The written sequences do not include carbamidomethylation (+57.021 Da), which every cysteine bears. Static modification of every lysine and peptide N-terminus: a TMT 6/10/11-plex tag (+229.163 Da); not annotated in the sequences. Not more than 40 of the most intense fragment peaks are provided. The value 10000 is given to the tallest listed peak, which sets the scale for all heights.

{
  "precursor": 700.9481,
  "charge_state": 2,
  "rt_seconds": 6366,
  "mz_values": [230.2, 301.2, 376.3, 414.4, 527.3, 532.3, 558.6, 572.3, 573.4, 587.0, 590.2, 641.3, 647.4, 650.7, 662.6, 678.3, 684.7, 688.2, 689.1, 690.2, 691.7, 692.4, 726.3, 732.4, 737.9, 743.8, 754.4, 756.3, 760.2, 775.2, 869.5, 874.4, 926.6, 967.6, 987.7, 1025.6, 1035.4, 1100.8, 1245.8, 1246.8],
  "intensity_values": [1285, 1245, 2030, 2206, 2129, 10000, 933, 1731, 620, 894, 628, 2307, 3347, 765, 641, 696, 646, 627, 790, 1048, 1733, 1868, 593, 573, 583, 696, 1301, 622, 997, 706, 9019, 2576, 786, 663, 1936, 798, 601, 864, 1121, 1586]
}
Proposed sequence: ALLNIDGVK
Certainty: 0.99
Theoretical neutral mass: 1399.8804 Da | Share of listed intensity explained: 67% | Cleavages seen: 8 of 8 | Source protein: 60S ribosomal protein L35a-1 (PAPYR_3119, A0ABQ8UT20) | Protein's organism: Paratrimastix pyriformis | Precursor neutral mass: 1399.882 Da | Order not fixed by the main ion series: none
Matched peaks: b1 (301.2), y1 (376.3), b2 (414.4), b3 (527.3), y3 (532.3), b4 (641.3), y4 (647.4), parent-H2O 2+ (691.7), b5 (754.4), y5 (760.2), b6 (869.5), y6 (874.4), b7 (926.6), y7 (987.7), b8 (1025.6), y8 (1100.8)

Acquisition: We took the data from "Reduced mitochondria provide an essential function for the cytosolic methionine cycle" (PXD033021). The sample analysed here came from Paratrimastix pyriformis. Sample details: material: cells; tmt channels: differential centrifugation subcellular fractions (LOPIT). Peptides were generated by digestion with trypsin. Instrument and fragmentation method: Orbitrap Fusion, CID. Expect fragment mass errors of up to 0.5 m/z.